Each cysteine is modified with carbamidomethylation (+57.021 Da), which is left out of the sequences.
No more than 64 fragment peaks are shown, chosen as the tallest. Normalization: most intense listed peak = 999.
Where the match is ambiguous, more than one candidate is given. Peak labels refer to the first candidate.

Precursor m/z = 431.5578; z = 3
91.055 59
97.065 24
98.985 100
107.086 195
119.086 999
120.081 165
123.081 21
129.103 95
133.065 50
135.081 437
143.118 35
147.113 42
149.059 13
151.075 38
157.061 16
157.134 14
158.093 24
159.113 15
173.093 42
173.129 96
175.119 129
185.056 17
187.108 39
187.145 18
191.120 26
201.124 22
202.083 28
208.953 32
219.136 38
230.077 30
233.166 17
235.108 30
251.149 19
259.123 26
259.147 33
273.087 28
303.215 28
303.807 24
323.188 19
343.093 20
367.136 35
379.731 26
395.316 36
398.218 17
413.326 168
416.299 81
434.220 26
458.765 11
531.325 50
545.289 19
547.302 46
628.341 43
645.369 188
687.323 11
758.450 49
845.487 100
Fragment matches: imm(F) (120.081), y_1-NH3+ (158.093), y_1+ (175.119), a_2+ (202.083), b_2+ (230.077), y_2+ (303.215), y_5++ (323.188), y_6++ (379.731), y_3+ (416.299), y_8++ (458.765), y_4+ (531.325), y_5-NH3+ (628.341), y_5+ (645.369), y_6+ (758.450), y_7+ (845.487)
Assignment: NDFASLNDLKR - near certain, 99%
Modifications: none; Theoretical neutral mass: 1291.6521 Da; Mass error: -0.4 ppm; Intensity explained: 24%; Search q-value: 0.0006; Organism: Mus musculus

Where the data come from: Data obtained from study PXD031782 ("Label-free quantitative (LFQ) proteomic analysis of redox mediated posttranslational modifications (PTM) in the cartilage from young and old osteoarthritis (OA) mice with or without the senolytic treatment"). The sample was taken from Mus musculus. Experimental condition: strain: C57BL/6; material: knee joint cartilage; health: osteoarthritis (anterior cruciate ligament transection). Digestion enzyme: trypsin. Source instrument: Q Exactive HF.